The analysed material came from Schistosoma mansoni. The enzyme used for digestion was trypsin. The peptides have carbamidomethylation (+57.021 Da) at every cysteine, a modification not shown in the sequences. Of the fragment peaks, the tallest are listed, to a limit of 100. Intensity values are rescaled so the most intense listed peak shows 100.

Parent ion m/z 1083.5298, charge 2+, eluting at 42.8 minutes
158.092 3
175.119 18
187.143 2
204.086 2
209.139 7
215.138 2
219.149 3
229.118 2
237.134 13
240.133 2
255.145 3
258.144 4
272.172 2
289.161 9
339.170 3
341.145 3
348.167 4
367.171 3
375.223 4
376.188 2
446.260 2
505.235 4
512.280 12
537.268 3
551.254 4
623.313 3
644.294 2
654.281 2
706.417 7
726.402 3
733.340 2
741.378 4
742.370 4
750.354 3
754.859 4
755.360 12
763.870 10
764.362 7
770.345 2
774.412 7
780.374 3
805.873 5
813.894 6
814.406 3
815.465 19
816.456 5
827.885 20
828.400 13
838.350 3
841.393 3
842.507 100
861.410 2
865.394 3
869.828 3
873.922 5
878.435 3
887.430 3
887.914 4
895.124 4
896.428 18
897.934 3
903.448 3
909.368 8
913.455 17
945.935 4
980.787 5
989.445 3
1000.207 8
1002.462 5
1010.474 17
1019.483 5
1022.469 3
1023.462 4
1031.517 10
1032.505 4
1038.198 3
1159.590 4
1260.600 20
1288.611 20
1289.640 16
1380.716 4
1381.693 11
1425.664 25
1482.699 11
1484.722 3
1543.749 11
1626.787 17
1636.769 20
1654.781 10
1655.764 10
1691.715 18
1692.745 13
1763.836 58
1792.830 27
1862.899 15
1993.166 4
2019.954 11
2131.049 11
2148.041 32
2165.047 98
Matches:
1. VFEEIRQEQEHTQHVEK 0.99
Mods: none; Formula: C93H144N28O32; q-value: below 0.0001; Observed mass: 2165.045 Da; Order taken from the database: V1-E3, I5-R6, Q7-E8, V15-E16
Peak labels:
a2 219.149
y2-H2O 258.144
HTQ internal 367.171
y3 375.223
b3 376.188
b4 505.235
y4 512.280
y5-NH3 623.313
y6 741.378
b12-H2O²⁺ 754.859
b12-NH3²⁺ 755.360
b12²⁺ 763.870
b6 774.412
b13²⁺ 827.885
y7-NH3 861.410
y7 878.435
b14-H2O²⁺ 887.430
b14-NH3²⁺ 887.914
b14²⁺ 896.428
b16²⁺ 1010.474
b8 1031.517
b9 1159.590
b10 1288.611
b11 1425.664
a13 1626.787
b13-H2O 1636.769
b13 1654.781
b16 2019.954